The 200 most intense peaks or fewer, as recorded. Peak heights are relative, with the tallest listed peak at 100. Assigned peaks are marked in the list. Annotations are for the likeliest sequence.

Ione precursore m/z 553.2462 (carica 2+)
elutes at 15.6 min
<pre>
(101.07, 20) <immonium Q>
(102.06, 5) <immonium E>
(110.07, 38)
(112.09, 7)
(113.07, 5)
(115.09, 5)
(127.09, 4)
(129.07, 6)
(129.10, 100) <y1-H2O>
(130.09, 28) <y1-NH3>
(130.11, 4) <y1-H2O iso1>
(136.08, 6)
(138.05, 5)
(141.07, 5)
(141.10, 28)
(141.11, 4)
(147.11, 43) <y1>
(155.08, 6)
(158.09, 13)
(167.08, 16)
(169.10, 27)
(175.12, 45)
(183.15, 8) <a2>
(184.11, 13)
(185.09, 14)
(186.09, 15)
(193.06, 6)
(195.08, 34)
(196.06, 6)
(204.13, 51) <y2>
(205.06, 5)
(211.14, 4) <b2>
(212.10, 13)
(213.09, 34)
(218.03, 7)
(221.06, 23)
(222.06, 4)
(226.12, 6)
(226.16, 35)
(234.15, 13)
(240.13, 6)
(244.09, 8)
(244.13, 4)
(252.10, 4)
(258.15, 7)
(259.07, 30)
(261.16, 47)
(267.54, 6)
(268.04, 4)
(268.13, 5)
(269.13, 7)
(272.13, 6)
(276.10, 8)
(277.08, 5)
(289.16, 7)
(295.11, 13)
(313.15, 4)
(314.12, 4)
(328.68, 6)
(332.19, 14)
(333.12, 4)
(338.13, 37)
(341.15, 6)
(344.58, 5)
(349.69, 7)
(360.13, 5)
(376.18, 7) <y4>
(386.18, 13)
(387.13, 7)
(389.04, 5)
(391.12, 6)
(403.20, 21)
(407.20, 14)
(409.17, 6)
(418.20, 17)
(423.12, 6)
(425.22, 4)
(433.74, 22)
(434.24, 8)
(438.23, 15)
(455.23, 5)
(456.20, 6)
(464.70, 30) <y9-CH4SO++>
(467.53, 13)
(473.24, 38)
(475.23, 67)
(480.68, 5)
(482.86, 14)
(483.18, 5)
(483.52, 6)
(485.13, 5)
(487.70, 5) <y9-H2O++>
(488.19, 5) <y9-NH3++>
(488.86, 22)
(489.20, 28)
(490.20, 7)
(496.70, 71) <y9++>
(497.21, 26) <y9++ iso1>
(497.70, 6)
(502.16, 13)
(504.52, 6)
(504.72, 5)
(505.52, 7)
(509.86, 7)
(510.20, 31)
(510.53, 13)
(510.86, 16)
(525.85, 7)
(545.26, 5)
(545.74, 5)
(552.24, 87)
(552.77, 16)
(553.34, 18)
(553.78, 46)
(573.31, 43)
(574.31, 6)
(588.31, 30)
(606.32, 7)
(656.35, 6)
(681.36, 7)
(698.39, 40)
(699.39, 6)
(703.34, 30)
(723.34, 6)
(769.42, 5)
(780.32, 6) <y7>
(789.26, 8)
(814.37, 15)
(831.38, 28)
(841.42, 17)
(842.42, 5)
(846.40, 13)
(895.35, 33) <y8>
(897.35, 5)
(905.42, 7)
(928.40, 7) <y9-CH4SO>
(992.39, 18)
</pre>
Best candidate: LPDQEM[+15.9949]GDGK 0.99
Elemental formula: C44H72N12O19S; Precursor mass error: +1.9 ppm; Neutral mass: 1104.478 Da; Residues the ladder does not order: Q4-M6, G7-D8

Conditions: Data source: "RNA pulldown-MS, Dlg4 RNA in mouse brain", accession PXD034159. Species of origin: Mus musculus. Recorded for this sample: material: brain lysate; extract: RNA pulldown eluate (biotin elution). Peptides were produced with trypsin as the protease. Acquisition was done on Q Exactive HF.